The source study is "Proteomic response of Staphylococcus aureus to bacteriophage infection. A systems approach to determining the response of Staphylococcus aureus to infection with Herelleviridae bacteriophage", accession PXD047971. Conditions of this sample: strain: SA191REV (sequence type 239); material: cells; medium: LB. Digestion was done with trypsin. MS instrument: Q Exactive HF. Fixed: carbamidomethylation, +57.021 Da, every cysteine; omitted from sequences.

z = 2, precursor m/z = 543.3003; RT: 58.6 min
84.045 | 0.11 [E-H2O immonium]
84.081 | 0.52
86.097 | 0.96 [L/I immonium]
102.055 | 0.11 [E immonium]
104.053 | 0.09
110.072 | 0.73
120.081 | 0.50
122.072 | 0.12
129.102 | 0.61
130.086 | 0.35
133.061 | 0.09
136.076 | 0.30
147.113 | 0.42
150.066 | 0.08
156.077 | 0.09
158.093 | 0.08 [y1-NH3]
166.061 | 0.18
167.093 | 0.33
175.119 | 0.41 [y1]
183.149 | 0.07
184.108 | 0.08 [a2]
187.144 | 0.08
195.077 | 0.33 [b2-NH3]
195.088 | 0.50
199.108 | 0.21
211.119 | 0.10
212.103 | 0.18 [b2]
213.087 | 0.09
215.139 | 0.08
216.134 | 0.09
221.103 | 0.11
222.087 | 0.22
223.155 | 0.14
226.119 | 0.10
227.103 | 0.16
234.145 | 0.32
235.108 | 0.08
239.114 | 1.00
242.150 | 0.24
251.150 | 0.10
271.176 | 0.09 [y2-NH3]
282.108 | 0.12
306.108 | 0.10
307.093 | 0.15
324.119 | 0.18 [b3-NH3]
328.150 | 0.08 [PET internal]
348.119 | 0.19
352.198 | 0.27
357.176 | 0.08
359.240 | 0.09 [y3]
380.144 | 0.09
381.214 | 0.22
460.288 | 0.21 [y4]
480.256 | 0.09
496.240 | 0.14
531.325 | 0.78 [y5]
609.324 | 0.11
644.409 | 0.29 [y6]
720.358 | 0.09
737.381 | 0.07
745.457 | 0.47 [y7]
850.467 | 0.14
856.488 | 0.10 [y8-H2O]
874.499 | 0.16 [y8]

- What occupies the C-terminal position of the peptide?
  Arginine (R)

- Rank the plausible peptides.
  NPETIATAIR
Conf.: 0.99
Other candidates: none